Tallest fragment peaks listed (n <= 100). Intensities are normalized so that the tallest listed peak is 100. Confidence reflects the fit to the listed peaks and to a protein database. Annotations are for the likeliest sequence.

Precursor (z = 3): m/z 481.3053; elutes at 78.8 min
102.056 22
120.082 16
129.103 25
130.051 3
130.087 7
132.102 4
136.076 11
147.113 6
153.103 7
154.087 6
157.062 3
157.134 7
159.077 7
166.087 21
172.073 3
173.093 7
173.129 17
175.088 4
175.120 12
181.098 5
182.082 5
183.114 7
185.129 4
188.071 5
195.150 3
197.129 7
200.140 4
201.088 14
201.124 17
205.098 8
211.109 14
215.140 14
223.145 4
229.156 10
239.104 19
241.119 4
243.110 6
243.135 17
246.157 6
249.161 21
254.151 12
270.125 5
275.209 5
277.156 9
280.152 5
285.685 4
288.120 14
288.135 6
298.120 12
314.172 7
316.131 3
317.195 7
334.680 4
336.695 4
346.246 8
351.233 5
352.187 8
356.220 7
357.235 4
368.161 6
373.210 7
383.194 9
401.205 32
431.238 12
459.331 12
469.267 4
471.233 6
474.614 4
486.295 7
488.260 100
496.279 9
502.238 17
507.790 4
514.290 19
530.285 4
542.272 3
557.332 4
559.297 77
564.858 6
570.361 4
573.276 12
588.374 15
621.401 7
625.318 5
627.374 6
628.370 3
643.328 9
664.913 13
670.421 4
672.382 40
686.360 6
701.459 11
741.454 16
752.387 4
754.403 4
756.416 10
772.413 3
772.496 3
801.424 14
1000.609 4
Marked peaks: y1 +K = 147.11; y2 +K = 275.21; y3 +A = 346.25; y4 +L = 459.33; y5 +E = 588.37; y6 +L = 701.46; y6 2+ = 351.23; y7 +A = 772.50; y9 +DL = 1000.61; y10 2+ +K = 564.86; y11 2+ +I = 621.40; y12 2+ +S = 664.91; b2 +LS = 201.12; b5 +IKD = 557.33; b6 +L = 670.42; b7 +A = 741.45; y1-H2O = 129.10; y1-NH3 = 130.09; y5-H2O = 570.36; y5-H2O 2+ = 285.69; b2-H2O = 183.11; a2 = 173.13; imm E = 102.06
Peptide matches: {"LSIKDLALELAKK": "99%"}
Mods: none; Calculated monoisotopic mass: 1440.8916 Da; Mass error: +1.7 ppm; Intensity explained: 21%; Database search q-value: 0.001; Neutral mass: 1440.894 Da; Order taken from the database: none

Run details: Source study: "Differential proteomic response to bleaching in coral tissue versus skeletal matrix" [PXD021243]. Inner skeleton pieces sonicated in urea/bicarbonate, reduced with TCEP, alkylated with iodoacetamide, trypsin digested, desalted on spin columns; label-free nanoLC-MS/MS on a fused silica capillary column with Q Exactive Plus. The sample: organism: Montipora capitata; material: skeletal matrix; treatment: non-bleached. Protein digestion was performed with trypsin. Which fragmentation method? HCD.